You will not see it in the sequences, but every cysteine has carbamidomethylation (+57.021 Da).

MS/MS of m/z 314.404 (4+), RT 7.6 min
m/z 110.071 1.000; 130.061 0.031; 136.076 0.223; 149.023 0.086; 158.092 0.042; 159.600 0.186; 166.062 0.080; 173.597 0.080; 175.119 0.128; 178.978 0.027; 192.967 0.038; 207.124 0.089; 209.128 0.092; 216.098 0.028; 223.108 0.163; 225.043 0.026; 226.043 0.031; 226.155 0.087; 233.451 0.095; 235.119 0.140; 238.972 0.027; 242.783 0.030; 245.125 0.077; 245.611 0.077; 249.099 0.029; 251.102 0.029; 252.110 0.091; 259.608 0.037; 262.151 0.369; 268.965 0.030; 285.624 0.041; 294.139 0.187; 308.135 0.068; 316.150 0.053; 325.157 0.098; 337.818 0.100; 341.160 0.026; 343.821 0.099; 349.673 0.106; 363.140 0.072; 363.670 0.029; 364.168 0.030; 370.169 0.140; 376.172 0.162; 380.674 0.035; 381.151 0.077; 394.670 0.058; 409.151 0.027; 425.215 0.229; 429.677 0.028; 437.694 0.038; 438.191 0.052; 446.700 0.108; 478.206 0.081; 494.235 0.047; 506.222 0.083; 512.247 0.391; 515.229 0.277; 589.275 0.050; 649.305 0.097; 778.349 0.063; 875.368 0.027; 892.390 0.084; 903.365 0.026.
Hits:
  KPHNEHSYSR - 99%
Chemical formula: C53H79N19O17 | Monoisotopic mass: 1253.5901 Da | Matched intensity: 74% | Bond coverage: 9 of 9 | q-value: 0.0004 | Precursor neutral mass: 1253.587 Da | Stretches of unproven order: none
What each peak is:
H immonium	110.07
y4	512.25
y2	262.15
y8(2+)	515.23
y3	425.22
Y immonium	136.08
SY-CO internal	223.11
y9(3+)	376.17
PH internal	235.12
y1	175.12
y7(2+)	446.70
y8(3+)	343.82
y5(2+)	325.16
y5	649.31
b2-NH3	209.13
HN internal	252.11
PH-CO internal	207.12
b2	226.16
y7	892.39
y8-H2O(2+)	506.22
PHNE internal	478.21
b3-NH3(2+)	173.60
y2-NH3	245.13
HNE internal	381.15
HNE-H2O internal	363.14
y6	778.35
y5-H2O(2+)	316.15
y7-NH3(2+)	438.19
b5-NH3	589.28
y4-H2O	494.24
y1-NH3	158.09
y7-H2O(2+)	437.69
y6-H2O(2+)	380.67
b6-NH3(2+)	363.67
SY internal	251.10
y7-NH3	875.37

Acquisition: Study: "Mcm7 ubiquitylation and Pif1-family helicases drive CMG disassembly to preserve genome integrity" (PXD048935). Sample: Saccharomyces cerevisiae. Experimental condition: strain: W303 background; material: cell extract immunoprecipitate; time: mid S-phase; extract: IgG immunoprecipitation, gel lane cut into 40 slices. Proteins were subjected to digestion with trypsin. MS/MS acquired on Orbitrap Exploris 480.